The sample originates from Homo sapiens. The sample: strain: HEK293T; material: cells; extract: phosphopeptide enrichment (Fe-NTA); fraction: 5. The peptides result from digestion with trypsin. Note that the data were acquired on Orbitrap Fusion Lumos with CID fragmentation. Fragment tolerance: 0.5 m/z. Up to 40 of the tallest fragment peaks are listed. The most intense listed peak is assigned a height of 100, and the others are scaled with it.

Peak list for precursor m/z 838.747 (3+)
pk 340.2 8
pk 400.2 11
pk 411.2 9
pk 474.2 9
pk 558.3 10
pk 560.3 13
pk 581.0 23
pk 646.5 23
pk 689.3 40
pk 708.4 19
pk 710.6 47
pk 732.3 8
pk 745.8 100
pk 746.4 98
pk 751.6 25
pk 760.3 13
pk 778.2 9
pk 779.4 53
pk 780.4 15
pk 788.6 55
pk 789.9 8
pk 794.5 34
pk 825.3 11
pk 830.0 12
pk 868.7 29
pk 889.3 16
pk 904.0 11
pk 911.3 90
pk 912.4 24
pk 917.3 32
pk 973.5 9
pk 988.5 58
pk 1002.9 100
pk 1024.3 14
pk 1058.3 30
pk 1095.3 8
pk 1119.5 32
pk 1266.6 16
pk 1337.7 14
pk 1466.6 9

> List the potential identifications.
(tmt)-MLPHAPGVQMQAIPEDAVHED (99%)

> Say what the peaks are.
y3 = 400.2; b2 = 474.2; b9^2 = 581.0; b10^2 = 646.5; b4 = 708.4; b11^2 = 710.6; b12^2 = 745.8; b19^3 = 751.6; b5 = 779.4; b5 13C = 780.4; b20^3 = 794.5; y16^2 = 868.7; y17^2 = 904.0; y8 = 911.3; y8 13C = 912.4; b16^2 = 973.5; y9 = 1024.3; b18^2 = 1058.3; y10 = 1095.3

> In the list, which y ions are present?
y3, y8, y9, y10, y16 and y17.

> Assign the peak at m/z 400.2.
The m/z 400.2 peak is y3, meaning the last 3 residues (HED), charge 1+.